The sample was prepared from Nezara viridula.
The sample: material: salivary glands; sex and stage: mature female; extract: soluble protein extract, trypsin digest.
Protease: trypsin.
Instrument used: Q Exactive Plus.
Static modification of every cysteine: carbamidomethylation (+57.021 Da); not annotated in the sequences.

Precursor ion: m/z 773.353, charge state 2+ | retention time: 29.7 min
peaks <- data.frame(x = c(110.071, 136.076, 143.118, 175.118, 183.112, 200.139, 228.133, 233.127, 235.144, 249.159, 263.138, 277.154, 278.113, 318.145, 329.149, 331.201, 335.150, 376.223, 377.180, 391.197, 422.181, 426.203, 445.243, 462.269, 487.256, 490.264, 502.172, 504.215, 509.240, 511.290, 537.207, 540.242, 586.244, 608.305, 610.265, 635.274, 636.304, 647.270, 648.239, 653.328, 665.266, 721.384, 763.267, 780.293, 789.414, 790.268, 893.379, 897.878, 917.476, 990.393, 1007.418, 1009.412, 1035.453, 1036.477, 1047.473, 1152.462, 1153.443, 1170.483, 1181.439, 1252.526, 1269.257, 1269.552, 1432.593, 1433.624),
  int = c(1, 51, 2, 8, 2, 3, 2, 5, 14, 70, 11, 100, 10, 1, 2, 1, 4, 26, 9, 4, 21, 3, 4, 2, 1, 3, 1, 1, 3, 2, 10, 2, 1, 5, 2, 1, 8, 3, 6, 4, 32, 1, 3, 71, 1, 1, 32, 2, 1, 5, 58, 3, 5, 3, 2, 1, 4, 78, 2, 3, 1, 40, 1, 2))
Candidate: LYVYNIDQDSCR, secure
Formula: C66H100N18O23S
Matched intensity: 91%
Backbone bonds with an ion: 10 of 11
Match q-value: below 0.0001
Measured neutral mass: 1544.691 Da
Order taken from the database: L1-Y2
What each peak is:
277.154,b2+
1170.483,y9+
780.293,y6+
249.159,a2+
1007.418,y8+
136.076,imm Y
1269.552,y10+
665.266,y5+
893.379,y7+
376.223,b3+
422.181,y3+
235.144,int. YV-CO
263.138,int. YV
537.207,y4+
278.113,int. YN
377.180,int. VYN
175.118,y1+
636.304,b5-NH3+
648.239,y5-NH3+
990.393,y8-NH3+
391.197,int. YNI
335.150,y2+
653.328,b5+
490.264,int. VYNI
763.267,y6-NH3+
426.203,int. YVY
1252.526,y10-NH3+
200.139,int. NI-CO
228.133,int. NI
540.242,int. YVYN
1152.462,y9-H2O+
635.274,y10++
504.215,y8++